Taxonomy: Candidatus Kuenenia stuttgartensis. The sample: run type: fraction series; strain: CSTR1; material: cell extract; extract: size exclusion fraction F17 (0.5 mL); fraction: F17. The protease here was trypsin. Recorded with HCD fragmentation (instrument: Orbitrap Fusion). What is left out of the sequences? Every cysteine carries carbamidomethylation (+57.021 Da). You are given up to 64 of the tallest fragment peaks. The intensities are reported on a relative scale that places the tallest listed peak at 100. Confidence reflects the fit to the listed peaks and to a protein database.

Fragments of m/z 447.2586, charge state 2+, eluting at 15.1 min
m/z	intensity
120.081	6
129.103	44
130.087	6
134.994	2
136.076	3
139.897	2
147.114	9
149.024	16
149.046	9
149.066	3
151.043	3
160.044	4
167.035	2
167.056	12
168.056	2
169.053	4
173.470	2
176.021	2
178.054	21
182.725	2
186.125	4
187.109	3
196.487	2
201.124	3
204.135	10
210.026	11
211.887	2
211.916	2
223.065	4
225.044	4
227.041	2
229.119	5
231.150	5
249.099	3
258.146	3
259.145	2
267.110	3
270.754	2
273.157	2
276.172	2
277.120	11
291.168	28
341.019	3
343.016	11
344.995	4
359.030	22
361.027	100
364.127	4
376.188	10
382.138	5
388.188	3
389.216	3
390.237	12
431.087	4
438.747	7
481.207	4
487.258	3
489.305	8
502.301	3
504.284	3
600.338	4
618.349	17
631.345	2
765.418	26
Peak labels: y1-18 at 129.103; y3 at 291.168; y7 at 765.418; y6 at 618.349; y4 at 390.237; int. FEV at 376.188; y2 at 204.135; y1 at 147.114; y5 at 489.305; prec-17^2+ at 438.747; y1-17 at 130.087; immonium F at 120.081; y2-18 at 186.125; y6-18 at 600.338; b4 at 504.284; b3-17 at 388.188; y2-17 at 187.109; b4-17 at 487.258; b2-17 at 259.145; y3-18 at 273.157; b2 at 276.172
Candidates, best first: {"KFEVVSGK": 0.99}
Mods: none | Molecular formula: C41H68N10O12 | Explained intensity: 40% | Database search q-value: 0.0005 | Taxon: Kuenenia stuttgartiensis | Observed mass: 892.503 Da | Order not fixed by the main ion series: none